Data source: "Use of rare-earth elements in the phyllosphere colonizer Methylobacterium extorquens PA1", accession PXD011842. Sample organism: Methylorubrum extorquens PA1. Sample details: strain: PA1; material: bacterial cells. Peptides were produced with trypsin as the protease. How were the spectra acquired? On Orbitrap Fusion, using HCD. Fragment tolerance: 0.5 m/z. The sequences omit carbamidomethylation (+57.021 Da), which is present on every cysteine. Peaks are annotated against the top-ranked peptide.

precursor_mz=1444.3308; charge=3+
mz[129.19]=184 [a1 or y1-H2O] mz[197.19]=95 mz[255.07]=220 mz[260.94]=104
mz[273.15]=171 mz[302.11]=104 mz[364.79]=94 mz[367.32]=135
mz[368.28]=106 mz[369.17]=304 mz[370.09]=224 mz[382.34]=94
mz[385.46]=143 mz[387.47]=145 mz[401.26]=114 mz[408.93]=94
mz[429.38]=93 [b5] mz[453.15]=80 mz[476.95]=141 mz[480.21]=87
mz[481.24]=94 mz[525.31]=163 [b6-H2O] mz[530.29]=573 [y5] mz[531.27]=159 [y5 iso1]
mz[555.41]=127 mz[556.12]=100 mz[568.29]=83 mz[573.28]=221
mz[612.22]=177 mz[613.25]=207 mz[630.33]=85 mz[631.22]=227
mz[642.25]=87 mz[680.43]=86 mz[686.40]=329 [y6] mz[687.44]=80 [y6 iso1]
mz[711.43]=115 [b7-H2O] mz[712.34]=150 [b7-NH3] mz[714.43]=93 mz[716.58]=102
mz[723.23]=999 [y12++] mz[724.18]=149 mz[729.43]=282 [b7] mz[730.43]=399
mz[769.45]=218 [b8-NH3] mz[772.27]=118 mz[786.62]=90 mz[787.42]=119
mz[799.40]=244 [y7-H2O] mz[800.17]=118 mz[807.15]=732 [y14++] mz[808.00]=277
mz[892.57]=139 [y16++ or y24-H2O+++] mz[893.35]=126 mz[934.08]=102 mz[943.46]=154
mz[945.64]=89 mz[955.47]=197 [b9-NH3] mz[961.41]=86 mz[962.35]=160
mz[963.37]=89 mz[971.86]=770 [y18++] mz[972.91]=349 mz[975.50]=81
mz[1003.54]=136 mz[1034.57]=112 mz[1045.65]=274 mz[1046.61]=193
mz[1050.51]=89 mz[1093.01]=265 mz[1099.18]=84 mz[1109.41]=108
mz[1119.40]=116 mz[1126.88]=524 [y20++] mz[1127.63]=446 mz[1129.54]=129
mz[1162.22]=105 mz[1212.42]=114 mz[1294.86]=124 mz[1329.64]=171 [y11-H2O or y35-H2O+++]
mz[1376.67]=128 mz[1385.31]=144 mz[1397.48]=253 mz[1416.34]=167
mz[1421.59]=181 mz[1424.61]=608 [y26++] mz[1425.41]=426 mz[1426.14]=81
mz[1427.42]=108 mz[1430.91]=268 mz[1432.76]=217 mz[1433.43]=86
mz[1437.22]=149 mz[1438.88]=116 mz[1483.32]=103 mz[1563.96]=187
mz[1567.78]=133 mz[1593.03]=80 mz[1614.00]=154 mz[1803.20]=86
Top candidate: (+43.01)-IGGGTNWGWYAYDPGTNLIYFGTGNPAPWNETMRPGDNK
Estimated probability: 0.30
Alternative assignments: another sequence or form, 0.70
Observed mass: 4329.971 Da